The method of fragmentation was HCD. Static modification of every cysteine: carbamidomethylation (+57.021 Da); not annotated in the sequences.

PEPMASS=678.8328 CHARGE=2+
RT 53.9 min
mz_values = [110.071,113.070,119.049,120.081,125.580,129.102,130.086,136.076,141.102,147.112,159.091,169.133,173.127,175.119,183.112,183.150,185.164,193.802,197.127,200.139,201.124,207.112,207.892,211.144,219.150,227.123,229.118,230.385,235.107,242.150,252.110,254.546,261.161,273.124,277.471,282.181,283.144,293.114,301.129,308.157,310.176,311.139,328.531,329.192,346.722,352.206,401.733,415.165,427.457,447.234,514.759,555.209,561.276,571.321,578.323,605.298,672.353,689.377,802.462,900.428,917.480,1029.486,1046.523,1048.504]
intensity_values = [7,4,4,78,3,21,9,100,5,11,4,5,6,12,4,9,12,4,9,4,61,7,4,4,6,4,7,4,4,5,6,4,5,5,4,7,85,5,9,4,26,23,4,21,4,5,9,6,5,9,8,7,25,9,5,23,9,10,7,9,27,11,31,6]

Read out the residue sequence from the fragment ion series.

The neutral mass of the precursor (m/z 678.8328, 2+) is 1355.651 Da.

y series read C-terminus first; origin at water plus a proton (19.018):
y1 147.112: +128.094 = K
y2 310.176: +163.064 = Y
y3 447.234: +137.058 = H
y4 561.276: +114.042 = N
y5 689.377: +128.101 = K
y6 802.462: +113.085 = L/I
y7 917.480: +115.018 = D
y8 1046.523: +129.043 = E
Last y -> MH+ (whole peptide): 310.14 = tentatively F + Y, order unknown

b ions read from the N-terminal end; the starting point is a proton (1.007):
b2 311.139: +310.132 = tentatively F + Y, order unknown
b4 555.209: +244.070 = tentatively D + E, or M(+15.99) + P, order unknown

That gives [310.132]EDLKNHYK; these steps do not settle the rest. L stands for leucine or isoleucine, which have the same mass.

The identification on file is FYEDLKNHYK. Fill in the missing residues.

FY accounts for the 310.132 gap (calc. 310.132).
Whole peptide: calculated 1355.651 Da, measured 1355.651.

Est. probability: 99%
Peak identities:
110.071	imm. H
120.081	imm. F
129.102	y1-H2O
130.086	y1-NH3
136.076	imm. Y
147.112	y1
201.124	internal DL-CO
229.118	internal DL
252.110	internal NH
283.144	a2
293.114	internal YE
301.129	internal HY
310.176	y2
311.139	b2
401.733	y6 2+
447.234	y3
514.759	y8-H2O 2+
555.209	b4
561.276	y4
605.298	y9 2+
672.353	y5-NH3
689.377	y5
802.462	y6
917.480	y7
1029.486	b8-H2O
1046.523	y8